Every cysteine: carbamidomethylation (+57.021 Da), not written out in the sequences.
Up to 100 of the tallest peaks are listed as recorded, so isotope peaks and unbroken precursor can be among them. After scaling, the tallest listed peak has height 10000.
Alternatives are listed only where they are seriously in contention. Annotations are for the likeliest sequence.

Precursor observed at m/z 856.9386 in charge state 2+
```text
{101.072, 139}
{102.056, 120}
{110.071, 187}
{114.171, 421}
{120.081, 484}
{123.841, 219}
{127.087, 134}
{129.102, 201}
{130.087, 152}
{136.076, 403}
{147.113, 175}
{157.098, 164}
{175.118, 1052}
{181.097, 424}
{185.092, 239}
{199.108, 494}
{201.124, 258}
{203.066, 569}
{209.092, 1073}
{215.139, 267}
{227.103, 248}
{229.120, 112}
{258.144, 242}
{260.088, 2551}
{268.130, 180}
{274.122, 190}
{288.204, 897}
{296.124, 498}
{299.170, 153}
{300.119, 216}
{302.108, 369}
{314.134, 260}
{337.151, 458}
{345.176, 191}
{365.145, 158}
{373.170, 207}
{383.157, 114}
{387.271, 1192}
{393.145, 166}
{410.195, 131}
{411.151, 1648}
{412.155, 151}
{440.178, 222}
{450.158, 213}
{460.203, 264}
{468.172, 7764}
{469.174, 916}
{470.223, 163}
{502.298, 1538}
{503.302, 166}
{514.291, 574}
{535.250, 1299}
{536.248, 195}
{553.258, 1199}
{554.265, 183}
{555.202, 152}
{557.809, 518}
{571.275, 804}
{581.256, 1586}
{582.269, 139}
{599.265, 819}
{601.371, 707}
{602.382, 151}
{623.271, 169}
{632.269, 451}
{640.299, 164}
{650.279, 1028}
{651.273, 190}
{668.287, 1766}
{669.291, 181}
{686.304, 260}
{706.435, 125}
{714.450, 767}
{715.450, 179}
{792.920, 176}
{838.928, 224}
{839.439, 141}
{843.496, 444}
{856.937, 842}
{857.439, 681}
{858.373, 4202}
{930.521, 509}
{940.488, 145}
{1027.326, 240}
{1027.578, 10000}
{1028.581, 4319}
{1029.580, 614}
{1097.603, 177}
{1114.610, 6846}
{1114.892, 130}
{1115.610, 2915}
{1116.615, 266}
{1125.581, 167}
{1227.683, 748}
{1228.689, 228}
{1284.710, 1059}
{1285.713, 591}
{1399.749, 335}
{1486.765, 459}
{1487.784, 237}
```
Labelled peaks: a1 = 102.056 | internal-PS-CO = 157.098 | y1 = 175.118 | internal-PS = 185.092 | a2 = 199.108 | internal-LS = 201.124 | internal-SD = 203.066 | b2-H2O = 209.092 | b2 = 227.103 | internal-GLS = 258.144 | internal-SDG = 260.088 | y2 = 288.204 | b3-H2O = 296.124 | internal-PSD = 300.119 | b3 = 314.134 | internal-SDGL = 373.170 | y3 = 387.271 | b4-H2O = 411.151 | b4-H2O isotope = 412.155 | b5-H2O = 468.172 | b5-H2O isotope = 469.174 | internal-PSDGL = 470.223 | y4 = 502.298 | y4 isotope = 503.302 | y9^2+ = 514.291 | y10^2+ = 557.809 | a6 = 571.275 | b6-H2O = 581.256 | b6 = 599.265 | y5 = 601.371 | b7-H2O = 668.287 | b7-H2O isotope = 669.291 | b7 = 686.304 | y6 = 714.450 | y6 isotope = 715.450 | y7 = 843.496 | prec^2+ = 856.937 | prec^2+ isotope = 857.439 | y8 = 930.521 | y9 = 1027.578 | y9 isotope = 1028.581 | y9 2nd isotope = 1029.580 | y10 = 1114.610 | y10 isotope = 1115.610 | y10 2nd isotope = 1116.615 | y11 = 1227.683 | y11 isotope = 1228.689 | y12 = 1284.710 | y12 isotope = 1285.713 | y13 = 1399.749 | y14 = 1486.765
Best hit: EPSDGLSPSELVDVLR
Confidence in the match: 99%
PTMs: none | Precursor error: -0.1 ppm | Explained intensity: 78% | Backbone bonds with an ion: 14 of 15 | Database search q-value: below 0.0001 | Neutral mass: 1711.863 Da | Order not shown by the fragments: E1-P2

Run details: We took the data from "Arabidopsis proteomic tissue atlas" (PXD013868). Sampled organism(s): Arabidopsis thaliana. Sample details: strain: Columbia-0; genotype: wild type. Protein digestion was performed with trypsin. The fragmentation method was HCD, and the measurements were made on Q Exactive HF.